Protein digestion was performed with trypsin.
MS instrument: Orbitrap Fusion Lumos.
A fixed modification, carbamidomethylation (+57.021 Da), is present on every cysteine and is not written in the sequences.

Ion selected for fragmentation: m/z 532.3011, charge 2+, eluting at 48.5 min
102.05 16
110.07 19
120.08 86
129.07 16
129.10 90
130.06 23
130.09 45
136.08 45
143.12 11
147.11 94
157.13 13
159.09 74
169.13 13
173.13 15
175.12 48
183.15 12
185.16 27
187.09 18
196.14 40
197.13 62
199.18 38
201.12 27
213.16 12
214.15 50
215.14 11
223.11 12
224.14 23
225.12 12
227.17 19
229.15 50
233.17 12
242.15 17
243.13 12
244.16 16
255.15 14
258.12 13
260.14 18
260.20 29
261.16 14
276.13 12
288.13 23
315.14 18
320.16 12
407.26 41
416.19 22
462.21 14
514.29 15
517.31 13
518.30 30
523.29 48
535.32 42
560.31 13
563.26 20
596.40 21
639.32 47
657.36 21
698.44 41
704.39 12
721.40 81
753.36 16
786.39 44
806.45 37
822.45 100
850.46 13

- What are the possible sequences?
  QLTWQFLK
Confidence in the match: secure

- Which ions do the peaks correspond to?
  {"y1": 147.11, "y2": 260.20, "y3": 407.26, "y4": 535.32, "y5": 721.40, "y6": 822.45, "b2": 242.15, "y1-H2O": 129.10, "y1-NH3": 130.09, "y4-H2O": 517.31, "y4-NH3": 518.30, "b2-H2O": 224.14, "b2-NH3": 225.12, "b5-H2O": 639.32, "b6-H2O": 786.39, "a2": 214.15, "prec-H2O++": 523.29, "int(LT-H2O)": 197.13, "int(LT)": 215.14, "int(FL-CO)": 233.17, "int(TW-CO)": 260.14, "int(FL)": 261.16, "int(QF)": 276.13, "int(TW)": 288.13, "int(WQ)": 315.14, "int(TWQ)": 416.19, "int(WQF)": 462.21, "int(TWQF)": 563.26, "imm(F)": 120.08, "imm(W)": 159.09}

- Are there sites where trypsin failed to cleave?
  None were missed.